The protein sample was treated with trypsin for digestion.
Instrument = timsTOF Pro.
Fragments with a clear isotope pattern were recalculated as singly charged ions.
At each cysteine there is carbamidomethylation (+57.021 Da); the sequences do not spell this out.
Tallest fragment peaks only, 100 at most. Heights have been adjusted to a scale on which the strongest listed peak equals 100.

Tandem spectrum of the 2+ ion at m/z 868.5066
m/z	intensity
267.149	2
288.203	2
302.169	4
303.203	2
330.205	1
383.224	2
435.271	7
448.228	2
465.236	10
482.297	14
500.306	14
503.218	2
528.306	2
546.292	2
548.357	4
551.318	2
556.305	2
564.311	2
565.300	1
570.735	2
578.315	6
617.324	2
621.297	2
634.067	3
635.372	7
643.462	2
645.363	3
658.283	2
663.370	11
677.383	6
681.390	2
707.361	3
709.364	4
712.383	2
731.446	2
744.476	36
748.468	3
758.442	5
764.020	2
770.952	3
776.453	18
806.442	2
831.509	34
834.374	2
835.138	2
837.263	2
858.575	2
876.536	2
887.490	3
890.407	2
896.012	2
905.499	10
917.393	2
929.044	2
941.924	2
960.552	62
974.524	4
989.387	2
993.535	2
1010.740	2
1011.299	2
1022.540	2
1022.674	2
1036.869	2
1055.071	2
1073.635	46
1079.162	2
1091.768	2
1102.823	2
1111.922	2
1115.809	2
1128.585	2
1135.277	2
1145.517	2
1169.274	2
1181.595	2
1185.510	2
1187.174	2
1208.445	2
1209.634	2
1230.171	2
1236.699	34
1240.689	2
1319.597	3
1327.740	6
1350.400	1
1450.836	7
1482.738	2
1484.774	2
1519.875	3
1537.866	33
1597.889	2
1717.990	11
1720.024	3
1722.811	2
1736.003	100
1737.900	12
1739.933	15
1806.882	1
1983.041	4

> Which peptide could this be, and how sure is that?
1) VVSK[+86.0368]YIESPVLFLR (90%)

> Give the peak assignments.
y2 (288.203), internal SK[+86.0368] (302.169), y3 (435.271), internal SK[+86.0368]Y (465.236), b4-18 (482.297), b4 (500.306), y4 (548.357), internal SK[+86.0368]YI (578.315), a5 (635.372), b5-18 (645.363), b5 (663.370), y6 (744.476), b6-18 (758.442), b6 (776.453), y7 (831.509), b7-18 (887.490), b7 (905.499), y8 (960.552), b8-18 (974.524), y9 (1073.635), y10 (1236.699), y11 (1450.836), y12 (1537.866), parent (1736.003)

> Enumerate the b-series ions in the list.
b4, b5, b6 and b7.

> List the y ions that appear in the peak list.
y2, y3, y4, y6, y7, y8, y9, y10, y11 and y12.

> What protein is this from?
Tubulin--tyrosine ligase-like protein 12 (Ttll12, Q3UDE2), residues 443 to 456.